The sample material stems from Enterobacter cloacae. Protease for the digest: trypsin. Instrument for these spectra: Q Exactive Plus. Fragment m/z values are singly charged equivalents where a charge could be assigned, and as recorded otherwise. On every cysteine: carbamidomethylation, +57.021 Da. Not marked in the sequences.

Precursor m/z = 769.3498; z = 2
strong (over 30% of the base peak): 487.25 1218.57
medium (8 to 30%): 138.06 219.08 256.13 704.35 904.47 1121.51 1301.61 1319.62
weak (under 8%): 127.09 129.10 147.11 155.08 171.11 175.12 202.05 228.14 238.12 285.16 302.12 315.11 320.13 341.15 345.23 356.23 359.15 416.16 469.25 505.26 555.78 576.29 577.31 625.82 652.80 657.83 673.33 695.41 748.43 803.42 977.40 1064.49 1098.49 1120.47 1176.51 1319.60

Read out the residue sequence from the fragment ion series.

The precursor has m/z 769.3498 and charge 2+, which gives a neutral mass of 1536.685 Da.

From the C-terminus, the y series, with water plus one proton (19.018) as its origin:
y1 175.12: +156.10 = R
y3 345.23: +170.11 = a gap, perhaps A + V, or G + L/I
y4 505.26: +160.03 = C(+57.02)
y5 576.29: +71.03 = A
y6 704.35: +128.06 = Q
y7 803.42: +99.07 = V
y8 904.47: +101.05 = T
y9 1064.49: +160.02 = C(+57.02)
y10 1121.51: +57.02 = G
y11 1218.57: +97.06 = P
y12 1319.62: +101.05 = T
From the end of the y ladder to the whole peptide (MH+): 218.07 = a gap, perhaps A + M(+15.99), or M + S

Reading from the N-terminal end, the b series starts at a proton (1.007):
b2 219.08: +218.07 = a gap, perhaps A + M(+15.99), or M + S
b3 320.13: +101.05 = T

From these steps alone: [gap 218.07]TPGCTVQAC[gap 170.11]R.

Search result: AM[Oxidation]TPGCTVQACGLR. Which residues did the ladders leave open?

The gap of 218.07 is AM[Oxidation], calculated 218.073.
The gap of 170.11 is GL, calculated 170.106.
Peptide mass: 1536.685 Da (calculated).

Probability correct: 99%
Annotated peaks: b2-CH4SO 155.08 | GL internal 171.11 | y1 175.12 | b2 219.08 | VQ internal 228.14 | b3-CH4SO 256.13 | b3-H2O 302.12 | PGC internal 315.11 | b3 320.13 | y3 345.23 | TPGC internal 416.16 | y4 505.26 | y5 576.29 | y6 704.35 | y7 803.42 | y8 904.47 | y9 1064.49 | y10 1121.51 | y11 1218.57 | y12-H2O 1301.61 | y12 1319.62